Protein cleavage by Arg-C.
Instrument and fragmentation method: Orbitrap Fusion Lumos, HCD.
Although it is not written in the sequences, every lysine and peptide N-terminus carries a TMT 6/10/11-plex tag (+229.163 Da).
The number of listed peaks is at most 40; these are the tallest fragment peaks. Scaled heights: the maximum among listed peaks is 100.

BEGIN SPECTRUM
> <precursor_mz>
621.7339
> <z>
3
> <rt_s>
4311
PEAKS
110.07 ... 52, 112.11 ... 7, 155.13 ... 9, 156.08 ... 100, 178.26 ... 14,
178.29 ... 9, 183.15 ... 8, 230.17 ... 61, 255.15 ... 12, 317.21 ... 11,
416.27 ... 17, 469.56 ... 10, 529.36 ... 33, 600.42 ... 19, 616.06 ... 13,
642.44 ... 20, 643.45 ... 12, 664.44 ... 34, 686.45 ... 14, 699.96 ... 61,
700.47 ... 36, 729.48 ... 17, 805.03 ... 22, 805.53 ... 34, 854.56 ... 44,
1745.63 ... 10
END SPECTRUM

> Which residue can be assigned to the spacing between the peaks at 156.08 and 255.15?
The gap is 99.07, which matches valine (V), residue mass 99.07.

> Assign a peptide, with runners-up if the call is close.
#1 SVLISLKQAPLVH [very strong, 99%]

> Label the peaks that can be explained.
110.07 → immonium H
156.08 → y1
230.17 → tag ion
255.15 → y2
317.21 → b1
416.27 → b2
529.36 → b3
600.42 → b7(2+)
616.06 → prec-17(3+)
642.44 → b4
664.44 → b8(2+)
699.96 → b9(2+)
729.48 → b5
805.03 → b11(2+)
805.53 → b11(2+) isotope
854.56 → b12(2+)